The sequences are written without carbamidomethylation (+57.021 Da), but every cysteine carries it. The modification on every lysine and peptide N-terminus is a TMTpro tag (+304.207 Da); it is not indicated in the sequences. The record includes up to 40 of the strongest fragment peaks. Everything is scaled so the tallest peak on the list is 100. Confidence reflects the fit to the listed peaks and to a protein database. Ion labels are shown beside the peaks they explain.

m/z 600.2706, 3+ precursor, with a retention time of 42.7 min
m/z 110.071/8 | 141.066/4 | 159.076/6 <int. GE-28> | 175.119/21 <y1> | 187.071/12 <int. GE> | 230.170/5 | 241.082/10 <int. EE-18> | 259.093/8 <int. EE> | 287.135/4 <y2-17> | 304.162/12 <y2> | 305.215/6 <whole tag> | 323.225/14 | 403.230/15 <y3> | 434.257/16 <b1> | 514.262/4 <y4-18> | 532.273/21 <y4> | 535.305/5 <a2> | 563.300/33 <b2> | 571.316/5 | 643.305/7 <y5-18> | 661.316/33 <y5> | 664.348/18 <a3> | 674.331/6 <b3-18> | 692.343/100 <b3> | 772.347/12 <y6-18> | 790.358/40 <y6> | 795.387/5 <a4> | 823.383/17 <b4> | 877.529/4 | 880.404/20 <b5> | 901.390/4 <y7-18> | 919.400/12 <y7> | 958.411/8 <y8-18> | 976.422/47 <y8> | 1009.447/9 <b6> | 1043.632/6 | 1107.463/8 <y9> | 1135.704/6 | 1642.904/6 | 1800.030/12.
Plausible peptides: {"EEEMGEEEEVER": "confident, 99%"}
PTMs: only the fixed ones | Formula: C66[13C]7H116N16[15N]2O32S | Monoisotopic mass: 1797.7899 Da | Precursor mass error: +0.0 ppm | Explained intensity: 88% | Cleavages seen: 11 of 11 | Species: Rattus norvegicus | Precursor neutral mass: 1797.790 Da | Order taken from the database: none

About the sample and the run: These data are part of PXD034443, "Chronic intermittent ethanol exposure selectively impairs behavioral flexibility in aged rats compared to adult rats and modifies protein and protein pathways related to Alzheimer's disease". The sample was taken from Rattus norvegicus. Young adult (8 weeks) and aged (70 weeks) rats received ethanol or water by gavage every other day ten times, then were tested for spatial memory and behavioral flexibility. Hippocampal proteomes and phosphoproteomes were compared between ethanol- and water-treated rats within each age group using TMTpro multiplexing, with one plex per age group fractionated into many runs. The sample: material: hippocampus; time: young adult (8 weeks old at start); tmt mix: ethanol gavage and water gavage rats; fraction: 8. Digestion: trypsin. Mass spectrometer used: Q Exactive HF.